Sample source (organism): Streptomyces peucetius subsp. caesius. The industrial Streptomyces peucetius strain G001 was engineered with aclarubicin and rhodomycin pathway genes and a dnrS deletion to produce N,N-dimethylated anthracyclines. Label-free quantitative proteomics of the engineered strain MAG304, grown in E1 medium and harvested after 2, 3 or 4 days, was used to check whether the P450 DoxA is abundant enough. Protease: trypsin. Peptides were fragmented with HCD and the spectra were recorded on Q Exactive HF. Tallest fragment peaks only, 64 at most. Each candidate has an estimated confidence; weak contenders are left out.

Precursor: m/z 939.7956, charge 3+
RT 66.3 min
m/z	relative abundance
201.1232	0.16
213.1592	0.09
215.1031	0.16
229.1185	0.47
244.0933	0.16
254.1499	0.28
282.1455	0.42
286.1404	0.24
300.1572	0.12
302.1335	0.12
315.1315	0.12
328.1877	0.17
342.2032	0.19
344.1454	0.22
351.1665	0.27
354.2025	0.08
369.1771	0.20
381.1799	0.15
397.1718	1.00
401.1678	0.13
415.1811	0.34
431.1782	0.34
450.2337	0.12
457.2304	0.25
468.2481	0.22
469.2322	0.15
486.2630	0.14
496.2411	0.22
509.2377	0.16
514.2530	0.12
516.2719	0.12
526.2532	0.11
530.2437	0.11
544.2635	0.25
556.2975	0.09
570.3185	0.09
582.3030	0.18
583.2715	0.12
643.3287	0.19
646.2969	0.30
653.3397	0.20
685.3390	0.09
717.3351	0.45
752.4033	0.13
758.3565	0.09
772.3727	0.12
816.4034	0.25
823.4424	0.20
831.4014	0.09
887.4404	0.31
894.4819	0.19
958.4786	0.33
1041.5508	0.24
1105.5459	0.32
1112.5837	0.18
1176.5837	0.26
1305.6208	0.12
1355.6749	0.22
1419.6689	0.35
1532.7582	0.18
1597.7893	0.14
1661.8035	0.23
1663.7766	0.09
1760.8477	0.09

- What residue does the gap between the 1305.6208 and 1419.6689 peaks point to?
  They sit 114.0481 apart, and that matches asparagine (N) (residue mass 114.0429).

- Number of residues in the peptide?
  The peptide is 26 residues long.

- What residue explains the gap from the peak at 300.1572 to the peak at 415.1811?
  The distance between the peaks is 115.0239, which fits the residue mass of aspartate (D), 115.0269.

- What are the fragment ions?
  381.1799 y3 +SM[+15.9949]K, 509.2377 y4 +Q, 646.2969 y5 +H, 717.3351 y6 +A, 816.4034 y7 +V, 887.4404 y8 +A, 958.4786 y9 +A, 1105.5459 y10 +F, 1176.5837 y11 +A, 1305.6208 y12 +E, 1419.6689 y13 +N, 1532.7582 y14 +I, 1661.8035 y15 +E, 831.4014 y15 2+, 300.1572 b3 +EGL, 415.1811 b4 +D, 514.2530 b5 +V, 582.3030 y5-CH4SO, 653.3397 y6-CH4SO, 752.4033 y7-CH4SO, 823.4424 y8-CH4SO, 894.4819 y9-CH4SO, 1041.5508 y10-CH4SO, 1112.5837 y11-CH4SO, 1355.6749 y13-CH4SO, 1597.7893 y15-CH4SO, 282.1455 b3-H2O, 397.1718 b4-H2O, 496.2411 b5-H2O, 583.2715 b6-H2O, 201.1232 internal LD-CO, 213.1592 internal LV, 215.1031 internal DV, 229.1185 internal LD, 244.0933 internal NE, 286.1404 internal GLD, 302.1335 internal DVS, 315.1315 internal NEA, 328.1877 internal LDV, 342.2032 internal LDL, 344.1454 internal DLD, 431.1782 internal SDLD, 457.2304 internal DLDL

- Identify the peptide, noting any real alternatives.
  EGLDVSDLDLVEINEAFAAVAHQSM[+15.9949]K
Est. probability: 0.99

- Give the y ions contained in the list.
  y3, y4, y5, y6, y7, y8, y9, y10, y11, y12, y13, y14 and y15.